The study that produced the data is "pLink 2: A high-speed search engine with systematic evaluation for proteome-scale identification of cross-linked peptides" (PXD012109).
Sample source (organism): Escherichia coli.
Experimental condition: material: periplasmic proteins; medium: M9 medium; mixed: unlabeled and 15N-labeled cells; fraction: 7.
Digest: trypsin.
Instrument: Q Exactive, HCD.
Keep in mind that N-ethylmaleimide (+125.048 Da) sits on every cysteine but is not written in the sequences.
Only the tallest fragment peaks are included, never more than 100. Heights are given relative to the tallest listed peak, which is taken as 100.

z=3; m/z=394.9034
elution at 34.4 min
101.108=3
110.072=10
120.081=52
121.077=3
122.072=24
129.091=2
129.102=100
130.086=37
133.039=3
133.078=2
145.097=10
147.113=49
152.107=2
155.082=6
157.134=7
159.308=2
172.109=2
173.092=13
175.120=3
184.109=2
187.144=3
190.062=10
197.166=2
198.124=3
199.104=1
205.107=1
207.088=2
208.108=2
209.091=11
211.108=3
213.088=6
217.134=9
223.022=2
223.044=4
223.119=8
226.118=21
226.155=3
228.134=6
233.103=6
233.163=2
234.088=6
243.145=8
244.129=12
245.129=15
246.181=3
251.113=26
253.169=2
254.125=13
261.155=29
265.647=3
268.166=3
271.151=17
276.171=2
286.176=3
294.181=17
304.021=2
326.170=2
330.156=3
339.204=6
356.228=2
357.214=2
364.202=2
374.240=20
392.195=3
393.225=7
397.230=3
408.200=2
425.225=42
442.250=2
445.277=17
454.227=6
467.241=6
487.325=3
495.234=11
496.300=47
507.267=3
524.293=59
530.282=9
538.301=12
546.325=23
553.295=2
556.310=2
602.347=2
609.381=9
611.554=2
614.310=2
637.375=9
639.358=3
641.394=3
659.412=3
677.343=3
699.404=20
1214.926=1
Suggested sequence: NRPGVLTALNK
Confidence: 0.99
PTMs: none
Formula: C51H91N17O15
Calculated monoisotopic mass: 1181.6881 Da
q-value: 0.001
Protein match: D-3-phosphoglycerate dehydrogenase (serA, P0A9T2)
Protein's organism: Escherichia coli
Measured neutral mass: 1181.688 Da
Specificity: one end was not made by the enzyme
Labelled peaks: imm. K at 101.108 | y1-H2O at 129.102 | y1-NH3 at 130.086 | y1 at 147.113 | y2-H2O at 243.145 | y2-NH3 at 244.129 | b2-NH3 at 254.125 | y2 at 261.155 | LTA-H2O internal at 268.166 | b2 at 271.151 | LTA internal at 286.176 | y3-H2O at 356.228 | y3-NH3 at 357.214 | y3 at 374.240 | a4 at 397.230 | b4-NH3 at 408.200 | b4 at 425.225 | y4 at 445.277 | a5 at 496.300 | b5-NH3 at 507.267 | b5 at 524.293 | y5 at 546.325 | a6 at 609.381 | b6 at 637.375 | y6-H2O at 641.394 | y6 at 659.412